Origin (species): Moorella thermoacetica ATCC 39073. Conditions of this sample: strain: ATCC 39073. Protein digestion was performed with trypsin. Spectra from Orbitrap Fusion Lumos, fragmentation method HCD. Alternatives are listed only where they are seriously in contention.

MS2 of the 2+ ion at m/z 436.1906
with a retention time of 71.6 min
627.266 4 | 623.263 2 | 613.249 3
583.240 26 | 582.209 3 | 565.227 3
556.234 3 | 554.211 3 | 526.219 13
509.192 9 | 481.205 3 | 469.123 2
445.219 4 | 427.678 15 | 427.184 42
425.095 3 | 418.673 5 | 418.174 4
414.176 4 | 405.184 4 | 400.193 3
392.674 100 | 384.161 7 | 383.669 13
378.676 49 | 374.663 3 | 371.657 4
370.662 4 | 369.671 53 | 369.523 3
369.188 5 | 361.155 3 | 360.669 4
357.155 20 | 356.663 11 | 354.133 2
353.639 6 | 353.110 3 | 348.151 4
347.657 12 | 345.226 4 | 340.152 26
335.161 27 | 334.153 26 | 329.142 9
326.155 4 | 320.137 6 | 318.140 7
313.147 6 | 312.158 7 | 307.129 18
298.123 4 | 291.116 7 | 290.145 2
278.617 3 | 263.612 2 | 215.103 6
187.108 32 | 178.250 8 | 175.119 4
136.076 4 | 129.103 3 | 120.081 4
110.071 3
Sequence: DVTDIIAS + a calcium ion in place of two protons (+37.947 Da) (site open) (40%)
Neutral mass: 870.367 Da
Labelled peaks:
a2: 187.108
b2: 215.103
precursor-H2O(2+): 427.184
precursor-NH3(2+): 427.678
b4: 469.123
a5: 554.211
y5: 556.234
b5: 582.209